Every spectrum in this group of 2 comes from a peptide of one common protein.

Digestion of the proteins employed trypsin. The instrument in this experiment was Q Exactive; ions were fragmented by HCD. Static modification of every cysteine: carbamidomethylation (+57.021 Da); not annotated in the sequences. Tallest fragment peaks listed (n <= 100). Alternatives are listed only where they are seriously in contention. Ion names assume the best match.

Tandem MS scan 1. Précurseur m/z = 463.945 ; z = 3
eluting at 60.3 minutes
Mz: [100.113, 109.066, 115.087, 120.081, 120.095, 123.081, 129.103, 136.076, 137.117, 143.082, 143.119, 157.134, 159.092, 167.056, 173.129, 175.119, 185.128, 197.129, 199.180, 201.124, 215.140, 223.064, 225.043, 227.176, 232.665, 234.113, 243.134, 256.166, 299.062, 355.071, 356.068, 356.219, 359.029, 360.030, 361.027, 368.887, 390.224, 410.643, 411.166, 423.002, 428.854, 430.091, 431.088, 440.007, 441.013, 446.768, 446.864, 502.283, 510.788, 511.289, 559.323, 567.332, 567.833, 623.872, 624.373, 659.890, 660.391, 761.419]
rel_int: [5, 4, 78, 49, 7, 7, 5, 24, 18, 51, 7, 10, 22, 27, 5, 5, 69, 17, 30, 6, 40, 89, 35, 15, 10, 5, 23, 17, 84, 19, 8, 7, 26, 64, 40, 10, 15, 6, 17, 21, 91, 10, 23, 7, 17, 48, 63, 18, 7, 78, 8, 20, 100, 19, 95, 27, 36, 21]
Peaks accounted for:
185.13: y1
232.67: y3²⁺
390.22: y5²⁺
446.77: y6²⁺
511.29: y7²⁺
567.83: y8²⁺
624.37: y9²⁺
659.89: y10²⁺
143.08: b2
256.17: b3
502.28: y7-H2O²⁺
559.32: y8-NH3²⁺
115.09: a2
356.22: internal-LLE
159.09: imm. W
660.39: y10²⁺ 13C
What it could be:
1. AALLELWELR(+10.01)R(+10.01) (prob. 99%)

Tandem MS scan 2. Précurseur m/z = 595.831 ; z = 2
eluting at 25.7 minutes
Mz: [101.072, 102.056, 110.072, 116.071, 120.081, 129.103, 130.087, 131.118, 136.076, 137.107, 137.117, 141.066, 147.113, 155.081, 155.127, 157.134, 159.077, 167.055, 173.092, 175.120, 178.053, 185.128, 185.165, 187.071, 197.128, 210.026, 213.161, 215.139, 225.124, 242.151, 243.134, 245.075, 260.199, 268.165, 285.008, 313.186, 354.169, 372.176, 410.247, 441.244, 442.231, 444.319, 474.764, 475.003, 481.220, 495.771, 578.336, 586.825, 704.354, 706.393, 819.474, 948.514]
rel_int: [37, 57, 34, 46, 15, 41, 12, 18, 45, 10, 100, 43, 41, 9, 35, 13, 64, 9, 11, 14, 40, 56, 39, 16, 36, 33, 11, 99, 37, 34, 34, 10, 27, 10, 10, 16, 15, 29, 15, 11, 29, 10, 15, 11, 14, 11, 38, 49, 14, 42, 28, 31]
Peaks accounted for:
185.13: y1
313.19: y2
442.23: y3
578.34: y4
706.39: y5
819.47: y6
410.25: y6²⁺
948.51: y7
474.76: y7²⁺
243.13: b2
372.18: b3
225.12: b2-H2O
354.17: b3-H2O
102.06: a1
215.14: a2
586.83: parent-H2O²⁺
101.07: imm. Q
What it could be:
1. ELELQK(+8.01)EQR(+10.01) (prob. 99%)

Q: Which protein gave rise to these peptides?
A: Spectrin alpha chain, non-erythrocytic 1 (SPTAN1, Q13813, Homo sapiens).